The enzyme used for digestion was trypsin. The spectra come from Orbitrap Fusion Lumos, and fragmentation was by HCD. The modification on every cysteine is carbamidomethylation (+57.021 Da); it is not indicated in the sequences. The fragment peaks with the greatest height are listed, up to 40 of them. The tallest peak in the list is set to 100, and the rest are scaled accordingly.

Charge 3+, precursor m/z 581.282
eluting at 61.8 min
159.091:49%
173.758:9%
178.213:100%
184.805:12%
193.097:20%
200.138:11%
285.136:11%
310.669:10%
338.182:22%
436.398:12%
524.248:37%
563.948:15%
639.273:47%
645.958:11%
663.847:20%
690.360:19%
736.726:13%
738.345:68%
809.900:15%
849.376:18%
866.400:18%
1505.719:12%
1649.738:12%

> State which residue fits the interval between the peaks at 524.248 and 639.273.
Gap of 115.025 observed, consistent with residue mass 115.027 for aspartate (D).

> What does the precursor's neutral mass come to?
With 1.00728 as the proton mass, (m/z − 1.00728) × 3 = 1740.824 Da.

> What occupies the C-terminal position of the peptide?
R, that is, arginine.

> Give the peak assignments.
159.091 [imm(W)], 338.182 [y2], 524.248 [y4], 639.273 [y5], 690.360 [b5], 738.345 [y6], 849.376 [y7-NH3], 866.400 [y7]

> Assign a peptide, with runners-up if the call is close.
- SK(+114.04)FVNWQVDGEYR (99%)